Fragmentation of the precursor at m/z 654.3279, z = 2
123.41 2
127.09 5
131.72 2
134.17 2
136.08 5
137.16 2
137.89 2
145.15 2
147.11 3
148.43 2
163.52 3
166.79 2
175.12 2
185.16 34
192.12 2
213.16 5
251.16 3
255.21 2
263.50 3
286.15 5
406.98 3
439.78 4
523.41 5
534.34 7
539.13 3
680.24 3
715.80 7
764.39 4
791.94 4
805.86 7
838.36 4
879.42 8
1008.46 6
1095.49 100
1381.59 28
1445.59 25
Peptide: LVSEDDDFIVR, 0.99
Modified residues: none; Chemical formula: C57H90N14O21; Monoisotopic mass: 1306.6405 Da; Intensity explained: 54%; Protein: AT5g04550/T32M21_140 (At5g04550, Q9LZ71); Protein positions: 68-78; Protein's organism: Arabidopsis thaliana; Stretches of unproven order: L1-V2, F8-V10
Peak annotations: 1095.49 y9, 185.16 a2, 879.42 y7, 534.34 y4, 1008.46 y8, 213.16 b2, 764.39 y6, 175.12 y1

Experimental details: The sample originates from Arabidopsis thaliana. Recorded for this sample: strain: Col-0; extract: anti-YFP co-immunoprecipitate. The digest was prepared with trypsin. The mass spectrometer used for acquisition was Q Exactive. The peak lists were processed by MaxQuant, which moves fragments of known charge to their 1+ m/z.